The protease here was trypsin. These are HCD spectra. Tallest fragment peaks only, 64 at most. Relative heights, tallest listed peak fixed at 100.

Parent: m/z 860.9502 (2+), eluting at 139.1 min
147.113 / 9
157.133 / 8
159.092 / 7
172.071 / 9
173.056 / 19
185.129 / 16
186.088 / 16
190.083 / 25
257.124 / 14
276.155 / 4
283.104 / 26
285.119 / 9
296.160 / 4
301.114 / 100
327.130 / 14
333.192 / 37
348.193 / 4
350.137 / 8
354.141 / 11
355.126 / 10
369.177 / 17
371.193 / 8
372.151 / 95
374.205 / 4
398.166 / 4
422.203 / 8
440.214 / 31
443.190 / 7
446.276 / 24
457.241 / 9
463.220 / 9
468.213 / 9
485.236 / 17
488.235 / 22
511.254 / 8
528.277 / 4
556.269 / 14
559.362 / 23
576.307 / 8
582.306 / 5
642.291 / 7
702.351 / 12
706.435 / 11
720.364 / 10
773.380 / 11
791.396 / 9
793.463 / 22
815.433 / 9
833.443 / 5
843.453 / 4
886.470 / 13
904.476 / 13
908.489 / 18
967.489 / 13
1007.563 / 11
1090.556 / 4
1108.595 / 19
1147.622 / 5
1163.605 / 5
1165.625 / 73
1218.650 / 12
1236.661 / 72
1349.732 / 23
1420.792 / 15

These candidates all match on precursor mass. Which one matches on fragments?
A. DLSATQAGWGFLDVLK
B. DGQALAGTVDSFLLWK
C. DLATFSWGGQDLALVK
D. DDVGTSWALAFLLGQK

Choice B, DGQALAGTVDSFLLWK.

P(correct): 99%
Identified fragments: 147.113 is y1, 157.133 is internal-AL-28, 159.092 is imm W, 173.056 is b2, 185.129 is internal-AL, 186.088 is internal-GQ, 257.124 is internal-GQA, 283.104 is b3-18, 301.114 is b3, 333.192 is y2, 348.193 is internal-SFL, 350.137 is internal-DSF, 354.141 is b4-18, 355.126 is b4-17, 372.151 is b4, 446.276 is y3, 457.241 is a5, 463.220 is internal-DSFL, 468.213 is b5-17, 485.236 is b5, 528.277 is a6, 556.269 is b6, 559.362 is y4, 706.435 is y5, 793.463 is y6, 908.489 is y7, 1007.563 is y8, 1108.595 is y9, 1147.622 is y10-18, 1165.625 is y10, 1218.650 is y11-18, 1236.661 is y11, 1349.732 is y12, 1420.792 is y13